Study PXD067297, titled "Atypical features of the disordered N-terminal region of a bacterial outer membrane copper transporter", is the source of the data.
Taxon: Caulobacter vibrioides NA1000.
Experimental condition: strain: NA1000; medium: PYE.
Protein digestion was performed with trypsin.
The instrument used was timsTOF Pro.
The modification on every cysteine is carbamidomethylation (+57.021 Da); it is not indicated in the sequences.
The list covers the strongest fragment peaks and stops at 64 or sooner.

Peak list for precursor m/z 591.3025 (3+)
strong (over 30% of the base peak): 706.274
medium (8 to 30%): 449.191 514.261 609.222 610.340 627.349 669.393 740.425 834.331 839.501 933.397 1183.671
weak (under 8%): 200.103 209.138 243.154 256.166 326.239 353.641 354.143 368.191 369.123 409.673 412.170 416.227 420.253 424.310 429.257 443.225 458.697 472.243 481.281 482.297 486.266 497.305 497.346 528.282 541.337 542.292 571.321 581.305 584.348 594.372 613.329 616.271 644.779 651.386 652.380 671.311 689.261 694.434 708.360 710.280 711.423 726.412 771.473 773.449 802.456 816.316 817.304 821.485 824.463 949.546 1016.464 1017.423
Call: VLIAAGSGAVVQPCGGCR (90%)
Mods: only the fixed ones
Precursor mass error: -0.7 ppm
Intensity explained: 56%
Cleavages seen: 8 of 17
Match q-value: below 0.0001
Observed mass: 1770.886 Da
Order taken from the database: V1-I3, A4-G8, G15-R18
Peak identities:
200.103  int AAG
256.166  int IAA
326.239  b(3)
353.641  y(6)^2
449.191  y(4)
458.697  y(8)-17^2
609.222  y(5)
651.386  b(8)-18
669.393  b(8)
706.274  y(6)
740.425  b(9)
817.304  y(7)-17
821.485  b(10)-18
834.331  y(7)
839.501  b(10)
933.397  y(8)